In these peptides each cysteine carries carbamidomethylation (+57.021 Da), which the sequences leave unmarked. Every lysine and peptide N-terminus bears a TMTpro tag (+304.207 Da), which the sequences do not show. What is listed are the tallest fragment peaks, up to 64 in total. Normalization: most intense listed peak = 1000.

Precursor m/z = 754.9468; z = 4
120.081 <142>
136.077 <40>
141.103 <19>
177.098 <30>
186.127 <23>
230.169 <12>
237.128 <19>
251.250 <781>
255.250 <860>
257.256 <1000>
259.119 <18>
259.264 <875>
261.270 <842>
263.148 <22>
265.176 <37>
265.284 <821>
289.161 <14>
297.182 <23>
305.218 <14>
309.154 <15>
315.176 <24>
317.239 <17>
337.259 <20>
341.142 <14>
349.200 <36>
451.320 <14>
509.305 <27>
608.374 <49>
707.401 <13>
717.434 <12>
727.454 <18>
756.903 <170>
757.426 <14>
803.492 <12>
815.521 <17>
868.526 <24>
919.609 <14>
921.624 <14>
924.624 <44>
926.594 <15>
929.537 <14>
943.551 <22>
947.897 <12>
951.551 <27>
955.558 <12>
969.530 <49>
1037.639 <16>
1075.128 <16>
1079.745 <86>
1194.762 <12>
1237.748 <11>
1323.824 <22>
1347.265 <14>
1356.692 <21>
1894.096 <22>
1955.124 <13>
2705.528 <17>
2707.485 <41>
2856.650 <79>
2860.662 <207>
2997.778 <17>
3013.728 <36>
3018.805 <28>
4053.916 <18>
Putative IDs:
#1 GFVFITYKEEDPVKK (prob. 90%)
Modifications: only the fixed ones
Elemental formula: C118[13C]28H230N22[15N]8O36
Calculated mass: 3015.7791 Da
Error: -7.0 ppm
Peak labels: y1 +K at 451.320; y4 +PVK at 1079.745; y5 +D at 1194.762; y6 +E at 1323.824; b2 +GF at 509.305; b3 +V at 608.374; b5 +FI at 868.526; b11++ at 969.530; F immonium at 120.081; Y immonium at 136.077

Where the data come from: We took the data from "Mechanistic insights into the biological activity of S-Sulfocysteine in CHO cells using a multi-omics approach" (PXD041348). Sample from Cricetulus griseus. Conditions of this sample: run type: fraction series; strain: CHO-K1 GS; material: cells; extract: tryptic peptides, high pH reversed-phase fraction; fraction: fraction 4. Cleaved with trypsin. Measured on timsTOF Pro.